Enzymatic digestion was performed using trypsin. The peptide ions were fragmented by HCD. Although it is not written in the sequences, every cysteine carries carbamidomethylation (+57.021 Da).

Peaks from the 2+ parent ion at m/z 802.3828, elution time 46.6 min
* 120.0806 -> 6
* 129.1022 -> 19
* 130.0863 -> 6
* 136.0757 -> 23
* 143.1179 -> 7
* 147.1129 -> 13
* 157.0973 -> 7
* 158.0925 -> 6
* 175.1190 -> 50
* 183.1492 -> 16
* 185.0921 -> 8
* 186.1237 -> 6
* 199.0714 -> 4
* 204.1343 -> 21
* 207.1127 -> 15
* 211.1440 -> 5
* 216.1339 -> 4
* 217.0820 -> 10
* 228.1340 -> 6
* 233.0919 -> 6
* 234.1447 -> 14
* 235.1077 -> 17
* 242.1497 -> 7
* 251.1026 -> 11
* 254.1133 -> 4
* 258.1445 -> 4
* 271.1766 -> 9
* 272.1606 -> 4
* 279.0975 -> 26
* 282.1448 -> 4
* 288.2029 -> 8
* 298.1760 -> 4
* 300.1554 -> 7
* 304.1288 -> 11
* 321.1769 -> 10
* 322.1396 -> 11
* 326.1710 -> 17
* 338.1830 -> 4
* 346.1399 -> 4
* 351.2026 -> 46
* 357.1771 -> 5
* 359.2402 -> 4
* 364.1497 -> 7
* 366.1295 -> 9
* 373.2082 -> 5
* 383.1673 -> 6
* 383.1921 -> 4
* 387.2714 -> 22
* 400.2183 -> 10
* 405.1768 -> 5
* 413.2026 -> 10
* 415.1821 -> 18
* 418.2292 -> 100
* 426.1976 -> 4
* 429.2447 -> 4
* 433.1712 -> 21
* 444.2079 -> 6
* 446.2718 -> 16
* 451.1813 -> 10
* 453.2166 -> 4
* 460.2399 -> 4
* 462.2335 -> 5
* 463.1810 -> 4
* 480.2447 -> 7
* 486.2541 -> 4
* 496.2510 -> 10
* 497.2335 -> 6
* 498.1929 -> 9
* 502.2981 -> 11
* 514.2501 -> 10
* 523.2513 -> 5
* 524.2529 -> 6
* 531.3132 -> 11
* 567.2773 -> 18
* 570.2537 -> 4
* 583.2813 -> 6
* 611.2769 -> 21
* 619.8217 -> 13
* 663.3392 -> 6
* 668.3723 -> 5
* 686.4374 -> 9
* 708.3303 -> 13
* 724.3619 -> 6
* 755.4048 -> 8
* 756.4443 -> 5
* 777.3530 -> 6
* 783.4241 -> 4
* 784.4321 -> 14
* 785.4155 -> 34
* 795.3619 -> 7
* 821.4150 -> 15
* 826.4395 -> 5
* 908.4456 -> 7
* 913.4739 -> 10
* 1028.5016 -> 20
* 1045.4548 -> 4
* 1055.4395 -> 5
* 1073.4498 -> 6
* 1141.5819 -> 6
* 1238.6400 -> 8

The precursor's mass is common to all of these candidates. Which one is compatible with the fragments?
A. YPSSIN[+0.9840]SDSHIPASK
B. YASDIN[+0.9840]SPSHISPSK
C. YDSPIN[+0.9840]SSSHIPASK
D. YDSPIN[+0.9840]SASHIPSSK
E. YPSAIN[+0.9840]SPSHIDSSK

(D)
Number of matched b and y ions: 2 for A, 9 for B, 12 for C, 18 for D and 3 for E.

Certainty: 0.99
Ion assignments: 129.10 y1-18 | 130.09 y1-17 | 136.08 imm. Y | 147.11 y1 | 216.13 y2-18 | 234.14 y2 | 251.10 a2 | 279.10 b2 | 298.18 internal-SPI | 321.18 y3 | 326.17 internal-PIN[+0.9840] | 338.18 internal-SHI | 366.13 b3 | 383.17 internal-SASH | 400.22 y4-18 | 413.20 internal-DSPI | 418.23 y4 | 463.18 b4 | 531.31 y5 | 619.82 y12^2 | 663.34 y13^2 | 668.37 y6 | 755.40 y7 | 826.44 y8 | 913.47 y9 | 1028.50 y10 | 1045.45 a10 | 1055.44 b10-18 | 1073.45 b10 | 1141.58 y11 | 1238.64 y12